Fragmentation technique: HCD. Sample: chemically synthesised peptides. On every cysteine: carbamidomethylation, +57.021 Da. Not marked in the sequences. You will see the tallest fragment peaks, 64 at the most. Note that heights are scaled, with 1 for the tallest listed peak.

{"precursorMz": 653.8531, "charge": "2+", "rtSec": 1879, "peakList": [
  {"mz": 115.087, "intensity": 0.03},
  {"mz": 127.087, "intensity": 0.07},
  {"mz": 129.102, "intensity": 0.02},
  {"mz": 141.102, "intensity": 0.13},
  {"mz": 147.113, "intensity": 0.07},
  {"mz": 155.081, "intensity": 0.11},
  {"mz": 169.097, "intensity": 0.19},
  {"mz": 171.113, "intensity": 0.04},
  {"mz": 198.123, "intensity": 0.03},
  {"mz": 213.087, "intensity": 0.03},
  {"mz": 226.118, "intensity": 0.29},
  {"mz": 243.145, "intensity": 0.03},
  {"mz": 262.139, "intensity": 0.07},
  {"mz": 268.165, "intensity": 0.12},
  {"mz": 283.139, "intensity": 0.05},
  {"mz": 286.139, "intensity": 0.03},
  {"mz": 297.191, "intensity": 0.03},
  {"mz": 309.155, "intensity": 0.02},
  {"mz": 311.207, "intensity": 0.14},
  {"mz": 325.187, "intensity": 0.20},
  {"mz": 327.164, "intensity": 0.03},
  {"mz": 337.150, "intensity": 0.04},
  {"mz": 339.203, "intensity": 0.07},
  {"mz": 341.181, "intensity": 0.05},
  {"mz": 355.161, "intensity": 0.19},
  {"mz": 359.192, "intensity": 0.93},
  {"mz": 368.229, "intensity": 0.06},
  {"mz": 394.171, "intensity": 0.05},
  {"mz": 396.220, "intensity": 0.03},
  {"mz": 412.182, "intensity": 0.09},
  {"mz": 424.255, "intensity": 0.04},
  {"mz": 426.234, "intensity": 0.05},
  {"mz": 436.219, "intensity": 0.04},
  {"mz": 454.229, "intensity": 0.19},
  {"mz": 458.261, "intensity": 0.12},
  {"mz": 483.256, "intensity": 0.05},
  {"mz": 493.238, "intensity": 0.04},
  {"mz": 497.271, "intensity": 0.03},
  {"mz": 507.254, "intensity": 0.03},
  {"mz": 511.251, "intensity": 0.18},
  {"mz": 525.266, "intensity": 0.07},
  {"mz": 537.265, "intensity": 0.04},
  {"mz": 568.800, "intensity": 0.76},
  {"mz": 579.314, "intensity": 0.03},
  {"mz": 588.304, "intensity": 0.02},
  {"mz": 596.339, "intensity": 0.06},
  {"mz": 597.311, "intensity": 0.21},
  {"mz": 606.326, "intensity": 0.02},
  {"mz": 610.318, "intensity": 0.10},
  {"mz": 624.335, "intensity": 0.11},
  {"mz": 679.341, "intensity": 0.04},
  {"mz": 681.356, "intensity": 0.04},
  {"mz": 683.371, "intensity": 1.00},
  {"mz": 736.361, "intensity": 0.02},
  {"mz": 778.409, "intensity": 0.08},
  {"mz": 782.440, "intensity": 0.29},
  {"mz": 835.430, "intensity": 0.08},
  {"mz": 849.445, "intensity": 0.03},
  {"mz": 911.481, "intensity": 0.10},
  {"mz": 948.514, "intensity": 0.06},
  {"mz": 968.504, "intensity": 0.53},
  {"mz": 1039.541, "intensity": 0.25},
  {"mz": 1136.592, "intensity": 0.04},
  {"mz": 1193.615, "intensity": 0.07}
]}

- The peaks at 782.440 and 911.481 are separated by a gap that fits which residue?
  Spacing 129.041 -> glutamate (E), residue mass 129.043.

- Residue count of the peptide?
  Residue count: 13.

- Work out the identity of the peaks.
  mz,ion
147.113,y1
262.139,y2
359.192,y3
458.261,y4
683.371,y6
782.440,y7
911.481,y8
968.504,y9
1039.541,y10
1136.592,y11
568.800,y11^2
1193.615,y12
597.311,y12^2
171.113,b2
268.165,b3
339.203,b4
396.220,b5
525.266,b6
624.335,b7
849.445,b9
948.514,b10
129.102,y1-H2O
341.181,y3-H2O
588.304,y12-H2O^2
507.254,b6-H2O
606.326,b7-H2O
311.207,a4
368.229,a5
497.271,a6
596.339,a7
127.087,int(GP-CO)
141.102,int(PA-CO)
155.081,int(GP)
169.097,int(PA)
198.123,int(PQ-CO)
213.087,int(PD)
226.118,int(PQ)
283.139,int(GPAG)
286.139,int(GEV)
325.187,int(VPQ)
355.161,int(PAGE)
424.255,int(VPQV)
454.229,int(EVPQ)
537.265,int(PQVPD)

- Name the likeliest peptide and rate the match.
    IGPAGEVPQVPDK - 99%

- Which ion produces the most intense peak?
  m/z 683.371 is labelled y6, which refers to the last 6 residues (PQVPDK), charge 1+.